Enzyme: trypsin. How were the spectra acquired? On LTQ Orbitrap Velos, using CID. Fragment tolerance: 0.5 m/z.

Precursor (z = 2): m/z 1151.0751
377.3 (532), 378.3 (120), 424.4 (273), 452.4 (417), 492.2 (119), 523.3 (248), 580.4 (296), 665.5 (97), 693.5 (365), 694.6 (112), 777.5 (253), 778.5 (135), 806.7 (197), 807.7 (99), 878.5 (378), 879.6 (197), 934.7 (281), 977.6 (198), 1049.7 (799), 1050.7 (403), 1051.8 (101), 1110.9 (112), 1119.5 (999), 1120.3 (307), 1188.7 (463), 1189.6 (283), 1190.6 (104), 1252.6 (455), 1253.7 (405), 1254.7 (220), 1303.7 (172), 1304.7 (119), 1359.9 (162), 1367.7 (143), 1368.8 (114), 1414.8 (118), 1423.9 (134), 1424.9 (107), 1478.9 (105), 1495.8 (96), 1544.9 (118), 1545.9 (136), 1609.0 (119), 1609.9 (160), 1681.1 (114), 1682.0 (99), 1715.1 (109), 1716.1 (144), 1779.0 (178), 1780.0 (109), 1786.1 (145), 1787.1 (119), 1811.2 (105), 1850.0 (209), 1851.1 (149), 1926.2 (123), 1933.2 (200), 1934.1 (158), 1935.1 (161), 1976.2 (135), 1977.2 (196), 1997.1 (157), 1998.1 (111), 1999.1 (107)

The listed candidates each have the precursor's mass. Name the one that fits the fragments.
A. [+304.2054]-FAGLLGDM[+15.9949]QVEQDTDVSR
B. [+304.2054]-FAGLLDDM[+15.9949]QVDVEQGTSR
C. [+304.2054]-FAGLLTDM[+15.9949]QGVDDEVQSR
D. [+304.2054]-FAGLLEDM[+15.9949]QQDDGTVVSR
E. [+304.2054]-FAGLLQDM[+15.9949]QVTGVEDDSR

E; [+304.2054]-FAGLLQDM[+15.9949]QVTGVEDDSR. b and y ions matched in the spectrum: 11 for A, 9 for B, 9 for C, 10 for D and 20 for E.

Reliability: 0.99
Annotated peaks: y3 (377.3), y3 iso1 (378.3), a1 (424.4), b1 (452.4), y4 (492.2), b2 (523.3), b3 (580.4), a4 (665.5), b4 (693.5), b4 iso1 (694.6), y7 (777.5), y7 iso1 (778.5), b5 (806.7), b5 iso1 (807.7), y8 (878.5), y8 iso1 (879.6), b6 (934.7), y9 (977.6), b7 (1049.7), b7 iso1 (1050.7), y11 (1252.6), y11 iso1 (1253.7), y12 (1367.7), y12 iso1 (1368.8), b10 (1423.9), b10 iso1 (1424.9), y13 (1495.8), y14 (1609.0), b13 (1681.1), b13 iso1 (1682.0), y16 (1779.0), y16 iso1 (1780.0), y17 (1850.0), y17 iso1 (1851.1)